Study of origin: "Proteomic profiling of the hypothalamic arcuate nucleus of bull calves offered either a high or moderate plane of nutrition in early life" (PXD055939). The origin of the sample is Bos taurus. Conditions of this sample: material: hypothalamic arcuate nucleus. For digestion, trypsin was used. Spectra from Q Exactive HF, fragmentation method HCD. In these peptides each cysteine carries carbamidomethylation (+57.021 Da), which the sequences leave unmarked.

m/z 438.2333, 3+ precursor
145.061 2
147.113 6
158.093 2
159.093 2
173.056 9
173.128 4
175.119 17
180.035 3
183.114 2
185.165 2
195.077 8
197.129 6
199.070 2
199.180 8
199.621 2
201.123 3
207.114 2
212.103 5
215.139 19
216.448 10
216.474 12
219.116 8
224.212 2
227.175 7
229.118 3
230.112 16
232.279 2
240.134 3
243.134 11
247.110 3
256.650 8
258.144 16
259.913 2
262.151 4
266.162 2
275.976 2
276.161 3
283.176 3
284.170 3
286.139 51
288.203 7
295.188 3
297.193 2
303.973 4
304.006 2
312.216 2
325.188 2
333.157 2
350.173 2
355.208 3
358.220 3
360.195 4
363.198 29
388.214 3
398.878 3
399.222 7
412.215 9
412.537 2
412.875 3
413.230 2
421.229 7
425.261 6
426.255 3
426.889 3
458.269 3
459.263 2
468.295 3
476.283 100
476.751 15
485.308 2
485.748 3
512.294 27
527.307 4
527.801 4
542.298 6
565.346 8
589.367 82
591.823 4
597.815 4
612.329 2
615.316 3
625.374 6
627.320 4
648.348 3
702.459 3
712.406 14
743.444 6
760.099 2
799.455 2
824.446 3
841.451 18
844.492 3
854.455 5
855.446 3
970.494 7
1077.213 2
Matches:
1) TQLEESISHLR 99%
Calculated monoisotopic mass: 1311.6783 Da
Precursor mass error: -0.2 ppm
Share of listed intensity explained: 23%
Protein: MICOS complex subunit MIC26 (APOO, Q148H0)
Organism: Bos taurus
Stretches of unproven order: T1-Q2
Fragment annotation:
y_1-NH3 158.093
y_1 175.119
b_2-H2O 212.103
b_2 230.112
y_4 2+ 256.650
y_2 288.203
b_3-H2O 325.188
y_7 2+ 421.229
y_3 425.261
y_8-H2O 2+ 476.751
y_8 2+ 485.748
y_4 512.294
y_9 2+ 542.298
y_10-NH3 2+ 597.815
y_5 625.374
y_6 712.406
y_7 841.451
y_8 970.494